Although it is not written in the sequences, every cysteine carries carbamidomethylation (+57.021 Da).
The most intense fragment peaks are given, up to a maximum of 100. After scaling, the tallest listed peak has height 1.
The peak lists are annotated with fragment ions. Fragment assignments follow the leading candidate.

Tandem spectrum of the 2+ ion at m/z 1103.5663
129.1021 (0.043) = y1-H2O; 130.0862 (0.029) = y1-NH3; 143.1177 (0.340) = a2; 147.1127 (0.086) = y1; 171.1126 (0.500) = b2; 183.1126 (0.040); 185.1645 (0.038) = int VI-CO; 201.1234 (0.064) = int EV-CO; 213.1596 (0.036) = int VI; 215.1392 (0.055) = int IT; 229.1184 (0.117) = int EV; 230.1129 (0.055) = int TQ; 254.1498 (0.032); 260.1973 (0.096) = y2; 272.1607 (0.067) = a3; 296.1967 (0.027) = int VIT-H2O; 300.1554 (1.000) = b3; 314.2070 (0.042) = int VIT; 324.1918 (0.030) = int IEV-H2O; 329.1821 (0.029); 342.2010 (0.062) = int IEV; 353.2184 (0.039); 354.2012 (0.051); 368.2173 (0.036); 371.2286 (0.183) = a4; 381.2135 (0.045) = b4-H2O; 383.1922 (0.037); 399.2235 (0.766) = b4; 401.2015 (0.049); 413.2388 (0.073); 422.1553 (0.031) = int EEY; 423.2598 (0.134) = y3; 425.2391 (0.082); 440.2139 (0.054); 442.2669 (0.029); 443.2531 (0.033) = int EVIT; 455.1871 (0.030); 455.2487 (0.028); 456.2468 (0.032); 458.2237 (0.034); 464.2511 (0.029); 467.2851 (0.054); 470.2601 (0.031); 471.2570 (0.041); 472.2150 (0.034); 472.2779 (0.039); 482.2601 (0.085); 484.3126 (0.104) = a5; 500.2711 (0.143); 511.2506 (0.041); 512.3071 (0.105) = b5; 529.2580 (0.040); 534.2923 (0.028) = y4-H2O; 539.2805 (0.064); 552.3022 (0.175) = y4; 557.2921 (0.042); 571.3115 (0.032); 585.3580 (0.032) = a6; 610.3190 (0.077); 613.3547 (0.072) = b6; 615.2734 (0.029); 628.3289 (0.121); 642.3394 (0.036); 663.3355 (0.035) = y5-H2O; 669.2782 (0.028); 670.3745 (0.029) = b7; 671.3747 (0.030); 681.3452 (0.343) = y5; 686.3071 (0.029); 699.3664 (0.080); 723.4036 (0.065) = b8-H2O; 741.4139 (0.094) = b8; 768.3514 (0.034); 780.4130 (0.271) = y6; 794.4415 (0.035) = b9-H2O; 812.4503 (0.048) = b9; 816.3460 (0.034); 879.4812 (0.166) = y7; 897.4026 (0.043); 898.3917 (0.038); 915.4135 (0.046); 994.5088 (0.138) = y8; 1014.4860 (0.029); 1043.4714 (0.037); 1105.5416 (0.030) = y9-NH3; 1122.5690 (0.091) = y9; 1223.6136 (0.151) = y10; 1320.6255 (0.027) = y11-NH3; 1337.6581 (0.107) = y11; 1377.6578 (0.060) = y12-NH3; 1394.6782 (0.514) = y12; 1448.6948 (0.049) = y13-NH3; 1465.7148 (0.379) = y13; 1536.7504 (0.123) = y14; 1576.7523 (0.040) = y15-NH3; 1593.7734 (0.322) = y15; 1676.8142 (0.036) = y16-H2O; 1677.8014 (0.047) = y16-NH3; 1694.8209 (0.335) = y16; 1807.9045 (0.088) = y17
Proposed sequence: GIEVITGAAGNTQDVVEEYLK
Conf.: 99%
Intensity explained: 80%
Measured neutral mass: 2205.118 Da
Order taken from the database: G1-I2

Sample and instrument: The proteins were cleaved with trypsin. Peptides were fragmented with HCD and the spectra were recorded on Orbitrap Exploris 480.